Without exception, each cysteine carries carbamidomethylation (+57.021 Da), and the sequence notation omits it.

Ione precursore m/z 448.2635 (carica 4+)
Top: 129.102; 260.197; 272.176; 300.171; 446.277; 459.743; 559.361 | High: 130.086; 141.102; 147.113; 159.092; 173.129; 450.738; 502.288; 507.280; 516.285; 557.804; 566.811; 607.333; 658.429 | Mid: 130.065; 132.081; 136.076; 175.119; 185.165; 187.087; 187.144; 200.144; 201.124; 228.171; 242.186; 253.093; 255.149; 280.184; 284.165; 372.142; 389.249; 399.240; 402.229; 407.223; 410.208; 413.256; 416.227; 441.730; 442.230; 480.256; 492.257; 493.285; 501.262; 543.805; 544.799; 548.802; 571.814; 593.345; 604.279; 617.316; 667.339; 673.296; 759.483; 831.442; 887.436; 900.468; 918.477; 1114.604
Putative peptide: VKHDHTLSLTVLWLK [99%]
Error: -0.1 ppm; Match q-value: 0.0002; Protein: Neuronal cell adhesion molecule (NRCAM, Q92823); Position in protein: 569-583; Organism: Homo sapiens; Measured neutral mass: 1789.025 Da
Fragment ions:
y1-H2O	129.102
y1-NH3	130.086
y1	147.113
Imm-W	159.092
int. LS-CO	173.129
int. LS	201.124
b2	228.171
y2-H2O	242.186
int. HD	253.093
y2	260.197
int. LW-CO	272.176
y4^2	280.184
int. LW	300.171
int. VLW	399.240
b7-H2O^2	407.223
int. LWL	413.256
b7^2	416.227
y3	446.277
b8-H2O^2	450.738
b8^2	459.743
b4	480.256
b9-H2O^2	507.280
b9^2	516.285
b10-H2O^2	557.804
y4	559.361
b10^2	566.811
b11-H2O^2	607.333
b5	617.316
y5	658.429
y6	759.483
b7	831.442
b8-H2O	900.468
b8	918.477
b10-H2O	1114.604

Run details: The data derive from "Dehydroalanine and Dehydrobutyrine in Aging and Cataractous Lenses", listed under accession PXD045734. Source species: Homo sapiens. Sample conditions: material: lens fiber cells; extract: urea-insoluble fraction. Peptides were produced with trypsin as the protease. Setup: Q Exactive, HCD.